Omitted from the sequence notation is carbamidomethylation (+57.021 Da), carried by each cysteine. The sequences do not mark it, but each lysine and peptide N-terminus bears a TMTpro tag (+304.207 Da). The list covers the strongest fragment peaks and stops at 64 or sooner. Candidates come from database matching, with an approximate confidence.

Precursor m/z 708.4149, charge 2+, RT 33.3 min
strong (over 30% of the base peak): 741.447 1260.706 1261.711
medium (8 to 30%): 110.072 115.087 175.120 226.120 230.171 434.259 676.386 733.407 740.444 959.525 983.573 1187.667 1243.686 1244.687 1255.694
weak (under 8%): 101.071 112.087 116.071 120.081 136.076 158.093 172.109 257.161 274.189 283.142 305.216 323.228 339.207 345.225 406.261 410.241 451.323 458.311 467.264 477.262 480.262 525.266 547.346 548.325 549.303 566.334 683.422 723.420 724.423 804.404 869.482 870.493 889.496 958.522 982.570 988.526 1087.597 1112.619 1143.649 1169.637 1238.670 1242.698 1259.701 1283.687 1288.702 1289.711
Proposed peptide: ELEGPQIAVR
Estimated confidence: very high
Competing matches: none
PTMs: only the fixed ones
Chemical formula: C56[13C]7H107N15[15N]2O19
Monoisotopic mass: 1414.8105 Da
Precursor error: +3.4 ppm
Intensity explained: 27%
Backbone bonds with an ion: 8 of 9
Source protein: ADP-ribosylation factor-binding protein GGA3 (Gga3, Q8BMI3)
Protein positions: 39-48
Organism: Mus musculus
Measured neutral mass: 1414.815 Da
Identified fragments:
y1: 175.120
y2: 274.189
y3: 345.225
y4: 458.311
y6: 683.422
y7: 740.444
y8: 869.482
y9: 982.570
b1: 434.259
b2: 547.346
b3: 676.386
b4: 733.407
b6: 958.522
y1-NH3: 158.093
y2-NH3: 257.161
y7-NH3: 723.420
a1: 406.261
int(GPQ): 283.142
int(PQI): 339.207
int(PQIA): 410.241
immonium Q: 101.071
immonium R-NH3: 112.087
cleaved tag: 305.216

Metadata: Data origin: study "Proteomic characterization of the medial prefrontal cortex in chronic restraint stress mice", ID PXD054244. The sample was taken from Mus musculus. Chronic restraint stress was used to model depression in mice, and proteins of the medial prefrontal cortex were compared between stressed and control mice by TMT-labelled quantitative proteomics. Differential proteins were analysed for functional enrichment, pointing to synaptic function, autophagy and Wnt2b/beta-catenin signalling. The sample: material: medial prefrontal cortex. Proteolysis was carried out with trypsin. Data acquired on Orbitrap Fusion Lumos.